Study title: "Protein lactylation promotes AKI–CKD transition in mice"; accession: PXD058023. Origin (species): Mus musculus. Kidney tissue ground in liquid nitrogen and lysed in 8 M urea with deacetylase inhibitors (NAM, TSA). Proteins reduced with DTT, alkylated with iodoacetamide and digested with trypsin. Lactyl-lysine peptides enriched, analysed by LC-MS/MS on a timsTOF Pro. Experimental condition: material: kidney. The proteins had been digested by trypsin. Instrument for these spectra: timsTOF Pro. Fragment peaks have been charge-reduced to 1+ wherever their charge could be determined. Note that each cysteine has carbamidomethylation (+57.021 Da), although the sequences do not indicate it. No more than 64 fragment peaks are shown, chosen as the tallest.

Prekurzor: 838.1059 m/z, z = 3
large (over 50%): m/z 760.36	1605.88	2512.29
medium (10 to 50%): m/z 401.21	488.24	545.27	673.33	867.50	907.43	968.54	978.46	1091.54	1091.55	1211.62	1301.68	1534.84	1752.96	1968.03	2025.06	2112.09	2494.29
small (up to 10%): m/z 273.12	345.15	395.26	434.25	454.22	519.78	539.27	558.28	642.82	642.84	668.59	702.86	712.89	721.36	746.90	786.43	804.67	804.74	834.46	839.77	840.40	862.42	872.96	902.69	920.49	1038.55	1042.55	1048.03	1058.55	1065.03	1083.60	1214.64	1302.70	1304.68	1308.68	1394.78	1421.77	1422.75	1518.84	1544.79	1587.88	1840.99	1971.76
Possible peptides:
1) HTSSLK[GG]VTNEPILAFSQGSPER, good
Chemical formula: C108H174N32O37 | Error: +9.6 ppm | Intensity explained: 76% | Bond coverage: 11 of 21 | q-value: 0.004 | Precursor neutral mass: 2511.296 Da
Assigned peaks:
- 401.21: y3
- 488.24: y4
- 545.27: y5
- 673.33: y6
- 760.36: y7
- 907.43: y8
- 454.22: y8++
- 978.46: y9
- 1091.55: y10
- 1301.68: y12
- 1544.79: y14
- 872.96: y16++
- 1211.62: b10
- 1534.84: b13
- 1605.88: b14
- 1752.96: b15
- 920.49: b16++
- 1968.03: b17
- 2025.06: b18
- 2112.09: b19
- 642.84: y12-NH3++
- 702.86: b12-NH3++
- 1587.88: b14-H2O
- 1048.03: b19-NH3++
- 2512.29: precursor
- 395.26: int(PILA)